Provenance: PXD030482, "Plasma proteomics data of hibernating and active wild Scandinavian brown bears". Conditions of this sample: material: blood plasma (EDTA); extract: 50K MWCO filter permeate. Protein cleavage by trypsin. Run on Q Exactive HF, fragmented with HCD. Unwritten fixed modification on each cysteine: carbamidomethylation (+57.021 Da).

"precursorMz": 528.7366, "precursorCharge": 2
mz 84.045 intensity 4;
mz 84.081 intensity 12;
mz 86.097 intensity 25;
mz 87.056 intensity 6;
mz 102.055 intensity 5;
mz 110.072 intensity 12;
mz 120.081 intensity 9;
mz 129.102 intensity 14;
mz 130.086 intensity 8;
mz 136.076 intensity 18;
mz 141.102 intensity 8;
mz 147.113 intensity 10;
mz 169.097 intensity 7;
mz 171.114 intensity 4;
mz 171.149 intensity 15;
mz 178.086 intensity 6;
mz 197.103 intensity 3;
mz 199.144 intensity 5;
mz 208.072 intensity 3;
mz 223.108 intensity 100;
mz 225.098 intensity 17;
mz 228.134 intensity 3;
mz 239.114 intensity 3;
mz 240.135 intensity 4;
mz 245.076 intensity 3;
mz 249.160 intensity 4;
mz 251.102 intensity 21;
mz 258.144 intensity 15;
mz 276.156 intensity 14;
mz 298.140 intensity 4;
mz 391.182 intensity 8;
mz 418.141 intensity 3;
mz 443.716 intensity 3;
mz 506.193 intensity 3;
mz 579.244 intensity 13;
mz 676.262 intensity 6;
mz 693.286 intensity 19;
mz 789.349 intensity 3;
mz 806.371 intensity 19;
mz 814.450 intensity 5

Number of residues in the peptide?
Length: 9 residues.

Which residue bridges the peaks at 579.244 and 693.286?
Gap 114.042: asparagine (N), residue mass 114.043.

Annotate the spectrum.
y1 +K (147.113), y2 +E (276.156), y3 +D (391.182), y5 +GM (579.244), y6 +N (693.286), y7 +L (806.371), b2 +SY (251.102), y1-H2O (129.102), y1-NH3 (130.086), y2-H2O (258.144), y6-NH3 (676.262), y7-NH3 (789.349), a2 (223.108), int LN (228.134), int DE (245.076), int NGMD (418.141), imm. E-H2O (84.045), imm. K-NH3 (84.081), imm. L/I (86.097), imm. N (87.056), imm. E (102.055), imm. Y (136.076)

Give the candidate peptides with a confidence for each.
{"SYLNGMDEK": "99%"}

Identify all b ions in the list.
b2.

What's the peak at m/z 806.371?
That's y7 at m/z 806.371, in other words the last 7 residues (LNGMDEK), charge 1+.